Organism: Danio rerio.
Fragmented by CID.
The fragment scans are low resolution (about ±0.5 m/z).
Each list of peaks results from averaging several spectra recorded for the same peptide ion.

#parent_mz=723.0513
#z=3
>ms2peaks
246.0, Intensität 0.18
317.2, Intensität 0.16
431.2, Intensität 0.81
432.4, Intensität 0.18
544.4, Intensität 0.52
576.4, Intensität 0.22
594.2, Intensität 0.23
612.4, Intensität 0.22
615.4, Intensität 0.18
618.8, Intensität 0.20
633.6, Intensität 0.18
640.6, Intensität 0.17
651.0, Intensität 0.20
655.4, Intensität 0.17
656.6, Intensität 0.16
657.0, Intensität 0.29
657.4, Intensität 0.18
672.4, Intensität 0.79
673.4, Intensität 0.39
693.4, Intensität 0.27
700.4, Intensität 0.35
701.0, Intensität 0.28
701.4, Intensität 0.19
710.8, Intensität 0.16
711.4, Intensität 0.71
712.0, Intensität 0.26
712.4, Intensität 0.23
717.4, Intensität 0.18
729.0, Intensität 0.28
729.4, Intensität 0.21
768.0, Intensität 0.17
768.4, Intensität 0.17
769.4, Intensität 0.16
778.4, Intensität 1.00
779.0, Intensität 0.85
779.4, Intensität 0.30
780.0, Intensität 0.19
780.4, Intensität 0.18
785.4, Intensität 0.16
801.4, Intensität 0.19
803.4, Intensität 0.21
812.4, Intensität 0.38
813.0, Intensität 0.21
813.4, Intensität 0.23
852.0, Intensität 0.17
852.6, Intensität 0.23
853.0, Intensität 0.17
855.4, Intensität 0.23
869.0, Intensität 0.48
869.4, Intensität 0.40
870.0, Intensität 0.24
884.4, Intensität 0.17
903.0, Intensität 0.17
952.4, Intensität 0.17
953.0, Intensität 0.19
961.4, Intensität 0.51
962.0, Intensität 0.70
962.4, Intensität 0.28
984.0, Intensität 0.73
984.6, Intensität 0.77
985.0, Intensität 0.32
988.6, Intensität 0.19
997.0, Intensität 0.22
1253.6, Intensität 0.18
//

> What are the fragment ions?
- 778.4: y16^2
- 431.2: y4
- 672.4: y7
- 984.0: y19^2
- 711.4: b6
- 544.4: y5
- 961.4: b19^2
- 869.0: b17^2
- 673.4: y7 13C
- 812.4: b16^2
- 700.4: y14^2
- 657.0: y13^2
- 729.0: y15^2
- 693.4: b6-H2O
- 855.4: b8
- 612.4: b5
- 997.0: b20^2
- 803.4: b16-H2O^2
- 801.4: y8
- 432.4: y4 13C
- 615.4: y6
- 717.4: precursor-H2O^3
- 1253.6: b12
- 246.0: y2
- 952.4: b9
- 852.0: y17^2
- 768.4: b7
- 655.4: y7-NH3
- 768.0: b15-H2O^2
- 317.2: y3

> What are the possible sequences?
TVYTFVGSPTTVIEGALNAAR (confidence 99%)